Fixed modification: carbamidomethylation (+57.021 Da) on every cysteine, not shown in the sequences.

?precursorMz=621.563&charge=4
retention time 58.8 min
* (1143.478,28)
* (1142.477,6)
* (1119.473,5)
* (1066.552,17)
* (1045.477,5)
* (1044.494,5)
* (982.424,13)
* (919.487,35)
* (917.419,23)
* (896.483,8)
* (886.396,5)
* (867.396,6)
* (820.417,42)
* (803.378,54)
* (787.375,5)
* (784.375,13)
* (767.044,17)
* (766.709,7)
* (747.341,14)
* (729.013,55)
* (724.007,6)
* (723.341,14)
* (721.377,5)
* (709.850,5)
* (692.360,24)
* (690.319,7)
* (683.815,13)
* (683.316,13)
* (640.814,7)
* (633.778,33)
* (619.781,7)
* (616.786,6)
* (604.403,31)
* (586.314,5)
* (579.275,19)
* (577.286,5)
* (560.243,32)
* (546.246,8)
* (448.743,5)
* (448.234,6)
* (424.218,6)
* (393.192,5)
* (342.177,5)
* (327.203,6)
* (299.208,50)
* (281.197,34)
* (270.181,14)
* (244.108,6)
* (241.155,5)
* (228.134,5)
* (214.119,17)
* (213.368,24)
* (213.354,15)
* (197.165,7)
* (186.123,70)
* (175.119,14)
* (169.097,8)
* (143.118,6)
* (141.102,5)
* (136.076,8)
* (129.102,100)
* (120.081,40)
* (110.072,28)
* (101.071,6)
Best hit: GKLPGQERPSDDHFVQIMCIR
Conf.: firm, 99%
Other possibilities: nothing close
Chemical formula: C106H171N33O32S2
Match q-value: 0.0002
Species: Mus musculus
Order not fixed by the main ion series: G1-K2, G5-D12, C19-I20
Annotated peaks:
- 101.07: imm Q
- 110.07: imm H
- 120.08: imm F
- 141.10: b3-18(2+)
- 169.10: b2-17
- 175.12: y1
- 186.12: b2
- 228.13: internal VQ
- 281.20: b3-18
- 299.21: b3
- 448.23: y3
- 579.28: y4
- 640.81: b12(2+)
- 692.36: y5
- 729.01: y18(3+)
- 766.71: y19(3+)
- 767.04: y19(3+) 13C
- 820.42: y6
- 919.49: y7
- 1044.49: y17(2+)
- 1066.55: y8

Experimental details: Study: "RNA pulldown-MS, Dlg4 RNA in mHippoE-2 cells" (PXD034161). Species: Mus musculus. Sample details: strain: mHippoE-2; material: hippocampal cell line lysate; extract: RNA pulldown, streptavidin-agarose, biotin elution. Protein digestion was performed with trypsin. The instrument in this experiment was Q Exactive HF.